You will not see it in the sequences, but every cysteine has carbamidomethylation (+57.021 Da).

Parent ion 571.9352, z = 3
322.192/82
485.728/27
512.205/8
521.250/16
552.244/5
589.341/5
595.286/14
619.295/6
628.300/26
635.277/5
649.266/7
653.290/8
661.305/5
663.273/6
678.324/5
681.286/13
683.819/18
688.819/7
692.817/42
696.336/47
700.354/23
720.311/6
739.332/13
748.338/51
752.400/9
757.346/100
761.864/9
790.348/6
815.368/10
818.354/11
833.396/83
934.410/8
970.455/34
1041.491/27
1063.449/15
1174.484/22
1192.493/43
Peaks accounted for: 322.192 (y2+) | 485.728 (y8++) | 521.250 (y9++) | 595.286 (y5+) | 619.295 (y11-H2O++) | 628.300 (y11++) | 678.324 (y6-H2O+) | 683.819 (y12-H2O++) | 692.817 (y12++) | 696.336 (y6+) | 748.338 (y13-H2O++) | 757.346 (y13++) | 833.396 (y7+) | 970.455 (y8+) | 1041.491 (y9+)
Sequences that fit:
  SLEEDVAHHTTGDFR (very high)
Precursor error: +4.9 ppm | Bond coverage: 9 of 14 | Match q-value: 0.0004 | From protein: Annexin D1 (ANN1, Q9SYT0) | Location: 132-146 | Observed mass: 1712.784 Da

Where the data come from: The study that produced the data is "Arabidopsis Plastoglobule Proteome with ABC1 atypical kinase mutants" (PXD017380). The sample originates from Arabidopsis thaliana. Sample details: strain: Col-0; time: 2.5 weeks growth; medium: soil, 16 hour photoperiod. The enzyme used for digestion was trypsin. Source instrument: Q Exactive.